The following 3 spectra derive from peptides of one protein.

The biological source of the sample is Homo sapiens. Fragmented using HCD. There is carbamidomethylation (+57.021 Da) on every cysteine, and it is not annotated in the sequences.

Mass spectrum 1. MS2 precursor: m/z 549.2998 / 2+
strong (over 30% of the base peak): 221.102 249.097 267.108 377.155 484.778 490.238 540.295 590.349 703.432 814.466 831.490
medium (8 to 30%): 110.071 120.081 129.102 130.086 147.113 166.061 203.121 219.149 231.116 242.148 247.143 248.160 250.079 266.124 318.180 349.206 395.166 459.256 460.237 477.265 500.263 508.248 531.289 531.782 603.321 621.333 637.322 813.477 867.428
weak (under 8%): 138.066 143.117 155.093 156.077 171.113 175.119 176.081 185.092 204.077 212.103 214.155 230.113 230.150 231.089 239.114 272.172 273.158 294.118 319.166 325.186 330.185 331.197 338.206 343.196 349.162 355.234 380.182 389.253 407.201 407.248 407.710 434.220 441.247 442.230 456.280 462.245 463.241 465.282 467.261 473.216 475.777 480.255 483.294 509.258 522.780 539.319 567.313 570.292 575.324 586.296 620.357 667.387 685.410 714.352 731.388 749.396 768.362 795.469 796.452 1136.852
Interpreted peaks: 147.113 y(1) +K, 248.160 y(2) +T, 349.206 y(3) +T, 477.265 y(4) +Q, 590.349 y(5) +L, 703.432 y(6) +L, 831.490 y(7) +Q, 484.778 y(8)^2 +H, 267.108 b(2) +EH, 395.166 b(3) +Q, 508.248 b(4) +L, 621.333 b(5) +L, 749.396 b(6) +Q, 129.102 y(1)-18, 130.086 y(1)-17, 230.150 y(2)-18, 331.197 y(3)-18, 459.256 y(4)-18, 460.237 y(4)-17, 813.477 y(7)-18, 814.466 y(7)-17, 407.248 y(7)-18^2, 475.777 y(8)-18^2, 249.097 b(2)-18, 377.155 b(3)-18, 490.238 b(4)-18, 603.321 b(5)-18, 731.388 b(6)-18, 239.114 a(2), 480.255 a(4), 540.295 prec-18^2, 212.103 internal QT-18, 214.155 internal QL-28, 230.113 internal QT, 242.148 internal QL, 266.124 internal HQ, 325.186 internal LQT-18, 343.196 internal LQT, 355.234 internal QLL, 456.280 internal LLQT, 483.294 internal QLLQ, 110.071 immonium H
Candidate peptides: {"EHQLLQTTK": 0.99}

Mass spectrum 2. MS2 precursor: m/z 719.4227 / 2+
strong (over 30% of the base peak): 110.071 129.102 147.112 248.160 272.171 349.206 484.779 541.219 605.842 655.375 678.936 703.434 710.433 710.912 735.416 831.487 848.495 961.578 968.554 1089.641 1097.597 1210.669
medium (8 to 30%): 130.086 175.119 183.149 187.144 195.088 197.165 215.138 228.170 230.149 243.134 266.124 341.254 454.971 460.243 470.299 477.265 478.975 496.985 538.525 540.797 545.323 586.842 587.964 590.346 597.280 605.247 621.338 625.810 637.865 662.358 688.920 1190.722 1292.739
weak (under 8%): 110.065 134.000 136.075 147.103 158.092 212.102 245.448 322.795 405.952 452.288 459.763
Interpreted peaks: 147.112 y(1) +K, 248.160 y(2) +T, 349.206 y(3) +T, 477.265 y(4) +Q, 590.346 y(5) +L, 703.434 y(6) +L, 831.487 y(7) +Q, 968.554 y(8) +H, 484.779 y(8)^2, 1097.597 y(9) +E, 1210.669 y(10) +L, 605.842 y(10)^2, 655.375 y(11)^2 +V, 228.170 b(2) +KV, 341.254 b(3) +L, 470.299 b(4) +E, 735.416 b(6) +HQ, 848.495 b(7) +L, 961.578 b(8) +L, 1089.641 b(9) +Q, 545.323 b(9)^2, 129.102 y(1)-18, 130.086 y(1)-17, 230.149 y(2)-18, 460.243 y(4)-17, 452.288 b(4)-18, 586.842 b(10)-18^2, 637.865 b(11)-17^2, 710.912 prec-17^2, 215.138 internal LE-28, 243.134 internal LE, 266.124 internal HQ, 110.071 immonium H
Candidate peptides: {"KVLEHQLLQTTK": 0.99}

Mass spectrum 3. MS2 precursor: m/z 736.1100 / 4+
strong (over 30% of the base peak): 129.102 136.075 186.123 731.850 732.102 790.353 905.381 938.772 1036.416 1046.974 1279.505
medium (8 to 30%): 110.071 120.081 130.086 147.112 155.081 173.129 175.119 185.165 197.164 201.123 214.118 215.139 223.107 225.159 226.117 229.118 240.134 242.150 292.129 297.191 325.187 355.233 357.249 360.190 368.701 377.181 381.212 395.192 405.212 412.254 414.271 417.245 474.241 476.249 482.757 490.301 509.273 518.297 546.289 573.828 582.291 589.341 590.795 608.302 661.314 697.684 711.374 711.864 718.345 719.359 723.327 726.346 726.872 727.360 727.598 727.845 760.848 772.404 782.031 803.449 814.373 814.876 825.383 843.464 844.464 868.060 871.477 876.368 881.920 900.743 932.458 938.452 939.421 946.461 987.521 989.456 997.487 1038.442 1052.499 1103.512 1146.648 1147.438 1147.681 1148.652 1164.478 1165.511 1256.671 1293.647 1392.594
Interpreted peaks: 175.119 y(1) +R, 417.245 y(3) +LE, 546.289 y(4) +E, 661.314 y(5) +D, 790.353 y(6) +E, 905.381 y(7) +D, 1036.416 y(8) +M, 1164.478 y(9) +Q, 1279.505 y(10) +D, 1392.594 y(11) +L, 760.848 y(12)^2 +K, 989.456 y(16)^2, 1046.974 y(17)^2 +D, 1103.512 y(18)^2 +L, 900.743 y(22)^3, 938.452 y(23)^3 +L, 368.701 b(6)^2, 482.757 b(8)^2 +LD, 590.795 b(10)^2 +SE, 711.374 b(12)^2 +IQ, 1038.442 y(17)-17^2, 225.159 b(2)-17, 360.190 b(6)-17^2, 474.241 b(8)-17^2, 731.850 prec-17^4, 110.071 immonium H, 732.102 prec-17^4 isotope
Candidate peptides: {"KLVEEHLDSEIQKLDQMDEDELER": 0.99}

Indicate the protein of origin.
Thioredoxin domain-containing protein 9 (TXNDC9, O14530).

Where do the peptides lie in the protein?
KVLEHQLLQTTK (12-23), EHQLLQTTK (15-23), KLVEEHLDSEIQKLDQMDEDELER (23-46).

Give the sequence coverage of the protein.
Coverage 15% (35/226 residues).